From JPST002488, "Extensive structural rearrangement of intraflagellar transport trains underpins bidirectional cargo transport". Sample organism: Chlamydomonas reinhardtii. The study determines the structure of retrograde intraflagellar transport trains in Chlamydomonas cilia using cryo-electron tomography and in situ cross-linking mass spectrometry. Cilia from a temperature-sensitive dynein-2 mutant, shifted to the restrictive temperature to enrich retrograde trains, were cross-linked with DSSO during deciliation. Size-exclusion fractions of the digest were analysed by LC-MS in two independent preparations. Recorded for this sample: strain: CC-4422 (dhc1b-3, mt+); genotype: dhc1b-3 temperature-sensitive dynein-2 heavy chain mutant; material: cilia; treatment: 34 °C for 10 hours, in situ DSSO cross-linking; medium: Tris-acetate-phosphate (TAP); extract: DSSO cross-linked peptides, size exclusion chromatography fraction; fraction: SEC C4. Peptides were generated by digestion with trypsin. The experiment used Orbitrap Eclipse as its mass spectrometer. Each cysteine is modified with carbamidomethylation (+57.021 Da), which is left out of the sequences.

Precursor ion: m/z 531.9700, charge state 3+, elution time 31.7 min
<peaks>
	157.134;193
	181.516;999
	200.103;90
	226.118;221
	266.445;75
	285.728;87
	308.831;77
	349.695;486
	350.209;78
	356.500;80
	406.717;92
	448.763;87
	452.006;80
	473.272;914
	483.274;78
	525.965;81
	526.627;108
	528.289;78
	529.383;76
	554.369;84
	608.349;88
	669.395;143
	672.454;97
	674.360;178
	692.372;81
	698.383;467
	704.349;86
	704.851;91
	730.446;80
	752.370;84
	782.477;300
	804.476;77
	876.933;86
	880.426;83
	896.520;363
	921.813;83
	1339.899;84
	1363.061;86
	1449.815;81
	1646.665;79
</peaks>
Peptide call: AGALKIDLNPQPASAK (confidence 0.90)
PTMs: none
Chemical formula: C70H120N20O22
Error: -0.3 ppm
Intensity explained: 49%
Backbone bonds with an ion: 6 of 15
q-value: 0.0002
Protein's organism: Chlamydomonas reinhardtii
Fragment matches:
200.103: b3+
226.118: internal PQ
349.695: y7++
406.717: y8++
448.763: b9++
473.272: y5+
525.965: parent-H2O+++
554.369: b6+
669.395: b7+
698.383: y7+
782.477: b8+
896.520: b9+